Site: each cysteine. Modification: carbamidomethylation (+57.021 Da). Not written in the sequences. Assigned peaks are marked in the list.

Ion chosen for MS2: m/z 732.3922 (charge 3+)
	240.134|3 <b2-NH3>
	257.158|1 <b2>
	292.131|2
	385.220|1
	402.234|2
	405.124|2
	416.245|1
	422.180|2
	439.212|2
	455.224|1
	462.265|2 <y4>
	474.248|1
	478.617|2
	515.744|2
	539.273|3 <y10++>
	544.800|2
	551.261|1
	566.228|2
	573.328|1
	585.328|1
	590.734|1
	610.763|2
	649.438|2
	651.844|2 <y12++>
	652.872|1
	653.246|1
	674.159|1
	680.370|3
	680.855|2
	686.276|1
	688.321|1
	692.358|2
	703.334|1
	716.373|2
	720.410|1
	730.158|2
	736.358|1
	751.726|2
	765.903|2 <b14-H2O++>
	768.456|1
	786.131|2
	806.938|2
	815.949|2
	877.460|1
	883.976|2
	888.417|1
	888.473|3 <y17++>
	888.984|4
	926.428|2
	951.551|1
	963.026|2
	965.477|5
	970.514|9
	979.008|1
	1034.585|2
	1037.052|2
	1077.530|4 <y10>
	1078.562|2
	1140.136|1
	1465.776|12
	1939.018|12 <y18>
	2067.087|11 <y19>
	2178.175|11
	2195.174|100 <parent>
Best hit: KQYFVVAGPKPEGFGQDSLK
How sure: 90%
Modified residues: none
Formula: C102H155N25O29
Mass error: +5.7 ppm
Matched intensity: 55%
Bonds covered: 6 of 19
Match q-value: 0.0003
Stretches of unproven order: F4-G8, P9-K10, P11-Q16, D17-K20

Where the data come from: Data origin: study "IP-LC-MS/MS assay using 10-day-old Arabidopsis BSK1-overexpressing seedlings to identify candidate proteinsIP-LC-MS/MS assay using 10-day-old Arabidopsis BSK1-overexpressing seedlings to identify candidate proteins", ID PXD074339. Derived from Arabidopsis thaliana. Experimental condition: material: seedlings; time: 10 days; extract: anti-GFP immunoprecipitation. Enzyme used for proteolysis: trypsin. Spectra from timsTOF Pro, fragmentation method CID.